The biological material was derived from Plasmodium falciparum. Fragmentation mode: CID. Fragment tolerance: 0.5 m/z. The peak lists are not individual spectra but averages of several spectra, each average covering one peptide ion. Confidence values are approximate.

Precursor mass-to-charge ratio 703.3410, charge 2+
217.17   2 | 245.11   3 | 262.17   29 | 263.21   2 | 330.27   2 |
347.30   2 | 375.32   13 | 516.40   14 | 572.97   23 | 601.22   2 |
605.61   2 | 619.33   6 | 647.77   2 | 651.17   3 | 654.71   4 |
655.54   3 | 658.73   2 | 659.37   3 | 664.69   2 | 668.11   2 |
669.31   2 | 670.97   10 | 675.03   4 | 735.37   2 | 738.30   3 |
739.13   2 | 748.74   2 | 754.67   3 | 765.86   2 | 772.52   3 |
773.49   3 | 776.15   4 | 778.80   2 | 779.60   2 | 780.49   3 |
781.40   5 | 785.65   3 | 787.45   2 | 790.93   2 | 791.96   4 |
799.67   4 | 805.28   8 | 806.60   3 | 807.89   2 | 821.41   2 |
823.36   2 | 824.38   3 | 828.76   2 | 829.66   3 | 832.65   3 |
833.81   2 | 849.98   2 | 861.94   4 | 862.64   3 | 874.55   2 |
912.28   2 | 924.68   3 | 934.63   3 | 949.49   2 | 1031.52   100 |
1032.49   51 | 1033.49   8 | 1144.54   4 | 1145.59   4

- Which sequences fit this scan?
  FNIPEWSDIER 0.99

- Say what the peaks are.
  {"1031.52": "y8", "1032.49": "y8 isotope", "262.17": "b2", "572.97": "y9 2+", "516.40": "y8 2+", "375.32": "b3", "619.33": "y5", "1144.54": "y9", "1145.59": "y9 isotope", "245.11": "b2-NH3", "347.30": "a3"}

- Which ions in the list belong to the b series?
  b2 and b3.